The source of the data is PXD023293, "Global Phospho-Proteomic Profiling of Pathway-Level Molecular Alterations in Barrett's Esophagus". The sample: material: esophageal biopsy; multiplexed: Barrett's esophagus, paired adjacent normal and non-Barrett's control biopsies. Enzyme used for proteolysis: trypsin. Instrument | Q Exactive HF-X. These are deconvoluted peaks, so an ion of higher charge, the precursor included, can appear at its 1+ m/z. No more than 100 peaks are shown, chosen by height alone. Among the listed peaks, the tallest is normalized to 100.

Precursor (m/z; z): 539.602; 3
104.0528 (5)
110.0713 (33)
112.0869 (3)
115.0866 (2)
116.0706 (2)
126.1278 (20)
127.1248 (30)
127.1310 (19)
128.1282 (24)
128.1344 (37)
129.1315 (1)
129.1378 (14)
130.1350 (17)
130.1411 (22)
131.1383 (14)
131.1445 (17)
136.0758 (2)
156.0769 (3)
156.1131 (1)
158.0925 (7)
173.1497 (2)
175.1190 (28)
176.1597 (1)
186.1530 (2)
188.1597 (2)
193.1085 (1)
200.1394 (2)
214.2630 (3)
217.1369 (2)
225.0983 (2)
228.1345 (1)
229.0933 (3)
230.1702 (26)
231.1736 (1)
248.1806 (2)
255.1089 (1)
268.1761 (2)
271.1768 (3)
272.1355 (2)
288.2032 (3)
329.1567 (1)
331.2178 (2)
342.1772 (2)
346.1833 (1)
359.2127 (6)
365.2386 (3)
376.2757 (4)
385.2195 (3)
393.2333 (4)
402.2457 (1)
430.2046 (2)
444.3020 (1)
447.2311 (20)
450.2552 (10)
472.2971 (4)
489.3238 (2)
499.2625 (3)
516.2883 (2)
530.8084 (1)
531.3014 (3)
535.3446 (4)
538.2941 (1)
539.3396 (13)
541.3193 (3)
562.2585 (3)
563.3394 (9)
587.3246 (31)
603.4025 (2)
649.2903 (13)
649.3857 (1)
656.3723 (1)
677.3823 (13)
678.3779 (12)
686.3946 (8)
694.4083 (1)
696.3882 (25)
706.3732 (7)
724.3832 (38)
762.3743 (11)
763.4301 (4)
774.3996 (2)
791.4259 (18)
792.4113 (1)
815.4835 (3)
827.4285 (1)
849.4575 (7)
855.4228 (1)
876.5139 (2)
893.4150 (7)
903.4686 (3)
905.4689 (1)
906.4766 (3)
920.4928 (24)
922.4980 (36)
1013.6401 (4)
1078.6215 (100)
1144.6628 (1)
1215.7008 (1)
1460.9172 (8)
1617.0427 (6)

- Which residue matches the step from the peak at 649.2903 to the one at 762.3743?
  Between the peaks lies a gap of 113.0840, matching leucine or isoleucine (L/I), for which the residue mass is 113.0841.

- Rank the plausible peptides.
  1. (+229.16)-ELN(+0.98)HMLSDTGNR, probability 99%

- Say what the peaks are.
  175.1190 -> y1, 346.1833 -> y3, 447.2311 -> y4, 562.2585 -> y5, 649.2903 -> y6, 762.3743 -> y7, 893.4150 -> y8, 359.2127 -> b1, 472.2971 -> b2, 587.3246 -> b3, 724.3832 -> b4, 855.4228 -> b5, 158.0925 -> y1-NH3, 272.1355 -> y2-NH3, 329.1567 -> y3-NH3, 430.2046 -> y4-NH3, 706.3732 -> b4-H2O, 331.2178 -> a1, 444.3020 -> a2, 696.3882 -> a4, 827.4285 -> a5, 104.0528 -> M immonium, 110.0713 -> H immonium, 112.0869 -> R-NH3 immonium, 230.1702 -> tag ion, 126.1278 -> reporter, 127.1248 -> reporter, 127.1310 -> reporter, 128.1282 -> reporter, 128.1344 -> reporter, 129.1315 -> reporter, 129.1378 -> reporter, 130.1350 -> reporter, 130.1411 -> reporter, 131.1383 -> reporter, 131.1445 -> reporter, 231.1736 -> tag ion 13C

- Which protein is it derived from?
  Protein S100-A16 (S100A16, Q96FQ6), residues 45 to 56.